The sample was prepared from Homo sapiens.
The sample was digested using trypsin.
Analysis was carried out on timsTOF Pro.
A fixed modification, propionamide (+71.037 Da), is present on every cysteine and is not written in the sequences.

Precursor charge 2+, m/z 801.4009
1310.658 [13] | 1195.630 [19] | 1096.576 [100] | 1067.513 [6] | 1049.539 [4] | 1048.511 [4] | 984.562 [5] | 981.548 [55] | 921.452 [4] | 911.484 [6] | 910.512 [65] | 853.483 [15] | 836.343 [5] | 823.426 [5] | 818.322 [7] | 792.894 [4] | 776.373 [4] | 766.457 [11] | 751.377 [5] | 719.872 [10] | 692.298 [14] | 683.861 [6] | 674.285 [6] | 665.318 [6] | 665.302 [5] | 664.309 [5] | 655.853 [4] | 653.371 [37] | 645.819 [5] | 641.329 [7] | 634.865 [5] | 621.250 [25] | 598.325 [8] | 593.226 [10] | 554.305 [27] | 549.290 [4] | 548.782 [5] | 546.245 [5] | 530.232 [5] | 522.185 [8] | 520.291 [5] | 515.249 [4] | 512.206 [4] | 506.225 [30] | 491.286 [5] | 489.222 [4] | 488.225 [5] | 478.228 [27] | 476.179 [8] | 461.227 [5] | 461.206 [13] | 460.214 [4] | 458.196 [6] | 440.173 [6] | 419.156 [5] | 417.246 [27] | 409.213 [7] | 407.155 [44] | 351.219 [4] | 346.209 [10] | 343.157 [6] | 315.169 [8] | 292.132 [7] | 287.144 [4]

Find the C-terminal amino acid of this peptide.
That is lysine (K).

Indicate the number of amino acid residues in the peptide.
Its length is 16 residues.

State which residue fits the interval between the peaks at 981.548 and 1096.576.
The gap comes to 115.028. The residue that fits is aspartate (D), residue mass 115.027.

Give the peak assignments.
346.209 -> y3 +AQK, 417.246 -> y4 +A, 554.305 -> y5 +H, 653.371 -> y6 +V, 766.457 -> y7 +I, 853.483 -> y8 +S, 910.512 -> y9 +G, 981.548 -> y10 +A, 491.286 -> y10++, 1096.576 -> y11 +D, 548.782 -> y11++, 1195.630 -> y12 +V, 598.325 -> y12++, 1310.658 -> y13 +D, 719.872 -> y15++ +GA, 292.132 -> b3 +YGA, 407.155 -> b4 +D, 506.225 -> b5 +V, 621.250 -> b6 +D, 692.298 -> b7 +A, 836.343 -> b9 +GS, 1048.511 -> b11 +IV, 664.309 -> b14++ +HAA, 674.285 -> b7-H2O, 818.322 -> b9-H2O, 478.228 -> a5, 792.894 -> precursor-NH3++

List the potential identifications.
YGADVDAGSIVHAAQK, 99%